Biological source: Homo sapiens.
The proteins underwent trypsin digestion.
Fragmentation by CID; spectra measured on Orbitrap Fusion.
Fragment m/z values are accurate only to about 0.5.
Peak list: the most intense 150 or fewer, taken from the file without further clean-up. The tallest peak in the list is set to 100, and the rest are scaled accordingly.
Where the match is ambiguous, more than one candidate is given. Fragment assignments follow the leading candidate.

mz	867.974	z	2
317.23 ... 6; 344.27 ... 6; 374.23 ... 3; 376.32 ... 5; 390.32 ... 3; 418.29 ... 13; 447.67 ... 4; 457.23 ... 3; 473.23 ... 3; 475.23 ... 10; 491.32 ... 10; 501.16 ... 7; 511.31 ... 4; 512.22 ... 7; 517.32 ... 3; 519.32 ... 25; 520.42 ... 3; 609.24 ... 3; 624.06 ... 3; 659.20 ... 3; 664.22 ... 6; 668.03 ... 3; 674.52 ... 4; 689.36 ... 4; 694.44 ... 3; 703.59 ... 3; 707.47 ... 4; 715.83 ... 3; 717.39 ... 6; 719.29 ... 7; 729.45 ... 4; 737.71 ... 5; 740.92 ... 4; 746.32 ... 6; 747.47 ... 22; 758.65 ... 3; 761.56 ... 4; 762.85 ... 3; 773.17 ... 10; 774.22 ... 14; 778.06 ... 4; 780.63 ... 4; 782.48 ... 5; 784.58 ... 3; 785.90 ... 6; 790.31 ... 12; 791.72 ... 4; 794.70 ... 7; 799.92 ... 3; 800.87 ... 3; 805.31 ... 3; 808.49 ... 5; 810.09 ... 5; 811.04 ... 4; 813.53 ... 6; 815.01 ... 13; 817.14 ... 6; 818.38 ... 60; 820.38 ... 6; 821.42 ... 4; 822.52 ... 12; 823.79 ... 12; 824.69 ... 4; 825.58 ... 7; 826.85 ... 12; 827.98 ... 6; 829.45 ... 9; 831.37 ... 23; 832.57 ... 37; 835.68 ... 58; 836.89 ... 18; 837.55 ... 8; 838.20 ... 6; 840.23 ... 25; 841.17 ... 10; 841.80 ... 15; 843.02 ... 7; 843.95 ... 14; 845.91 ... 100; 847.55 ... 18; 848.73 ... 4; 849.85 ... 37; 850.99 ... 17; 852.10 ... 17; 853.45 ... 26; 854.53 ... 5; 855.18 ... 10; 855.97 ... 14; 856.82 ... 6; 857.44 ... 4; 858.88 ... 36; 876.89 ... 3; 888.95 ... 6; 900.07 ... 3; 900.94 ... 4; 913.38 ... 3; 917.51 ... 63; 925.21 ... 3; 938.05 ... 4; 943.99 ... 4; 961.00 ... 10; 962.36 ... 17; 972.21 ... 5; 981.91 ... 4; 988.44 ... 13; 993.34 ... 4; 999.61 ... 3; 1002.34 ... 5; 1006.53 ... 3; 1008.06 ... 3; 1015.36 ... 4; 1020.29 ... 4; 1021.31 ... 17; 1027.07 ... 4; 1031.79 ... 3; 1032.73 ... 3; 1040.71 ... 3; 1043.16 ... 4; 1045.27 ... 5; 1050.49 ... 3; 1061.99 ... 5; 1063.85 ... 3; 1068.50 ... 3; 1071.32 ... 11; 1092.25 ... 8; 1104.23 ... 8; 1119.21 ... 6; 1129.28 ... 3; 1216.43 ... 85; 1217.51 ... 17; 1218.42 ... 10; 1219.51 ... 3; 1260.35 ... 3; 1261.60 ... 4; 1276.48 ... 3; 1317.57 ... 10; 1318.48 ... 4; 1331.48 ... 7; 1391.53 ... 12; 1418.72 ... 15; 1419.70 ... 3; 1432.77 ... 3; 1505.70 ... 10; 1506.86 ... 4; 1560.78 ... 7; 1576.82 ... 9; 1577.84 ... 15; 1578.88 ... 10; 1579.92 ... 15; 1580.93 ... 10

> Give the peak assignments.
y4+	517.32
y7+ +GVF	820.38
y8+ +P	917.51
y9+ +A	988.44
y12+ +TPM	1317.57
y13+ +T	1418.72
b1+ +[TMT6plex]-S	317.23
b2+ +T	418.29
b3+ +T	519.32
b5+ +PM	747.47
b6+ +A	818.38
b12+	1432.77
b13+ +Q	1560.78
b5-H2O+	729.45
a2+	390.32
a3+	491.32
a6+	790.31
p-H2O++	858.88
b3+ iso1	520.42
y12+ iso1	1318.48
y13+ iso1	1419.70

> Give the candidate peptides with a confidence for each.
  [TMT6plex]-STTPMAPGVFLTQR (high)

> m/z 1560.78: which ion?
m/z 1560.78 is labelled b13+, which refers to the first 13 residues (STTPMAPGVFLTQ), charge 1+.

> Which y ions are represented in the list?
y4, y7, y8, y9, y12 and y13.

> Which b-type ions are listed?
b1, b2, b3, b5, b6, b12 and b13.